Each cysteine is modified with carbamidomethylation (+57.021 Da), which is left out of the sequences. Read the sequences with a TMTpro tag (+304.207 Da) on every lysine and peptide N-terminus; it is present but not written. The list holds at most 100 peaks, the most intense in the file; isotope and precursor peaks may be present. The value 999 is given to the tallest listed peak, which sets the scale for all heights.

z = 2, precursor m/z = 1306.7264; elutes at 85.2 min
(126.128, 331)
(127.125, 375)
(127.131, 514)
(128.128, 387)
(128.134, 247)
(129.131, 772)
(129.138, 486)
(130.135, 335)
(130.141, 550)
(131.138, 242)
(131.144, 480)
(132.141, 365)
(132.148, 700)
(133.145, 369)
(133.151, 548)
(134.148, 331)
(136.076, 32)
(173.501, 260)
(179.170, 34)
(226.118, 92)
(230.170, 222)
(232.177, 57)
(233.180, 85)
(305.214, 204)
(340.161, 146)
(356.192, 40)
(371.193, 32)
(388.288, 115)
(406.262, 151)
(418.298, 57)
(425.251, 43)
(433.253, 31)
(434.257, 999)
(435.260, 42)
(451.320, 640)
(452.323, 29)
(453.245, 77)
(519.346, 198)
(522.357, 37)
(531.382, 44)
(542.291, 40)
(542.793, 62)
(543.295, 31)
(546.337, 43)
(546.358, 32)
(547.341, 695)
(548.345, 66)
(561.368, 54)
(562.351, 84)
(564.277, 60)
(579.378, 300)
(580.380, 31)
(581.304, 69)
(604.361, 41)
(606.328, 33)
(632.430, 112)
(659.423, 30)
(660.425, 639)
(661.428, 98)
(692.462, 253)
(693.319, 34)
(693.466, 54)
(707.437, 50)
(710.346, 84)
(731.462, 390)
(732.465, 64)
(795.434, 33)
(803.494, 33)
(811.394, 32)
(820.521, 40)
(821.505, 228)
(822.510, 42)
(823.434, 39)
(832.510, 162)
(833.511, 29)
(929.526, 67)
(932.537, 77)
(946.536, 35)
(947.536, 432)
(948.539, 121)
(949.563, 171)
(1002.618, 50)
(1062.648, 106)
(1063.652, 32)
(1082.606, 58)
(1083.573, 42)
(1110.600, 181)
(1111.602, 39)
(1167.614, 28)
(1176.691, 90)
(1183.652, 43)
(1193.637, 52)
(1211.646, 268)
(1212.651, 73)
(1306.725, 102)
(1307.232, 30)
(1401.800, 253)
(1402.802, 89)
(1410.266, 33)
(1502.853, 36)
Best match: EIIATDYTPQNLQELQK [99%]
Elemental formula: C104[13C]14H192N24[15N]4O37
Explained intensity: 90%
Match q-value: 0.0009
Observed mass: 2611.438 Da
Order not fixed by the main ion series: P9-Q10
Annotated peaks: 126.128 reporter, 127.125 reporter, 127.131 reporter, 128.128 reporter, 128.134 reporter, 129.131 reporter, 129.138 reporter, 130.135 reporter, 130.141 reporter, 131.138 reporter, 131.144 reporter, 132.141 reporter, 132.148 reporter, 133.145 reporter, 133.151 reporter, 134.148 reporter, 136.076 Y immonium, 226.118 internal-PQ, 305.214 tag ion, 340.161 internal-PQN, 356.192 internal-QNL, 371.193 internal-LQE, 406.262 a1, 434.257 b1, 435.260 b1 13C, 451.320 y1, 452.323 y1 13C, 453.245 internal-PQNL, 519.346 a2, 547.341 b2, 548.345 b2 13C, 561.368 y2-H2O, 562.351 y2-NH3, 579.378 y2, 580.380 y2 13C, 581.304 internal-PQNLQ, 632.430 a3, 660.425 b3, 661.428 b3 13C, 692.462 y3, 693.466 y3 13C, 710.346 internal-PQNLQE, 731.462 b4, 732.465 b4 13C, 803.494 y4-H2O, 821.505 y4, 822.510 y4 13C, 832.510 b5, 833.511 b5 13C, 929.526 b6-H2O, 932.537 y5-NH3, 947.536 b6, 948.539 b6 13C, 949.563 y5, 1062.648 y6, 1063.652 y6 13C, 1082.606 a7, 1110.600 b7, 1111.602 b7 13C, 1176.691 y7, 1183.652 a8, 1193.637 b8-H2O, 1211.646 b8, 1212.651 b8 13C, 1306.725 precursor++, 1307.232 precursor++ 13C, 1401.800 y9, 1402.802 y9 13C, 1502.853 y10

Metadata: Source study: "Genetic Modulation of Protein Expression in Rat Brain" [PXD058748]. Sample source (organism): Rattus norvegicus. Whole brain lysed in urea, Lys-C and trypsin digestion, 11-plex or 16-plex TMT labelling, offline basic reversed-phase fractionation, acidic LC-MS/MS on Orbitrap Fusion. Experimental condition: material: whole brain. Protease used: trypsin. Data were collected with HCD fragmentation on Orbitrap Fusion.